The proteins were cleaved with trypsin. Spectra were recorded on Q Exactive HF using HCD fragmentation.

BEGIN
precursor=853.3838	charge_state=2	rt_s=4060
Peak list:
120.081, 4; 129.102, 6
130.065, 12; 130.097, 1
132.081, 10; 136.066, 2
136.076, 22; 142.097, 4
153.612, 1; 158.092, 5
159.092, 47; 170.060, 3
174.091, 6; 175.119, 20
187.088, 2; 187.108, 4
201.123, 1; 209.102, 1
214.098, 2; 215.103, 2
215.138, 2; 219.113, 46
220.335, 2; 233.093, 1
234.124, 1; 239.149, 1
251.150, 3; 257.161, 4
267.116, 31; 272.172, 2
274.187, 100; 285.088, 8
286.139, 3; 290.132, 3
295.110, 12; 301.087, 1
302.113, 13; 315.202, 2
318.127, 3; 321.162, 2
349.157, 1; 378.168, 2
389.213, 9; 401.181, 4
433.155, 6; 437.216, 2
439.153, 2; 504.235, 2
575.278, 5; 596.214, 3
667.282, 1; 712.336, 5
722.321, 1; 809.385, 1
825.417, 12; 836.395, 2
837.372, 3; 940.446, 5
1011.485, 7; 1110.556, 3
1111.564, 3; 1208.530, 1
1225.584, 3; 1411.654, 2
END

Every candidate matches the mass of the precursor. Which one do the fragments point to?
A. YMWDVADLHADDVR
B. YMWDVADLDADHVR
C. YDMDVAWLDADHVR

Candidate A. For the b and y ions, the match counts are 14 for A, 11 for B and 5 for C.

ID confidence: very high, 99%
Interpreted peaks:
- Imm-Y, 136.08
- y1-NH3, 158.09
- Imm-W, 159.09
- y1, 175.12
- DV-CO internal, 187.11
- HA internal, 209.10
- DV internal, 215.10
- LH internal, 251.15
- y2-NH3, 257.16
- a2, 267.12
- y2, 274.19
- DVA internal, 286.14
- MW-CO internal, 290.13
- b2, 295.11
- WD internal, 302.11
- MW internal, 318.13
- y3, 389.21
- WDV internal, 401.18
- MWD internal, 433.16
- ADLH internal, 437.22
- HADD internal, 439.15
- y4, 504.24
- y5, 575.28
- b4, 596.21
- y6, 712.34
- y7, 825.42
- y8, 940.45
- y9, 1011.49
- y10, 1110.56
- y10+i, 1111.56
- y11, 1225.58
- y12, 1411.65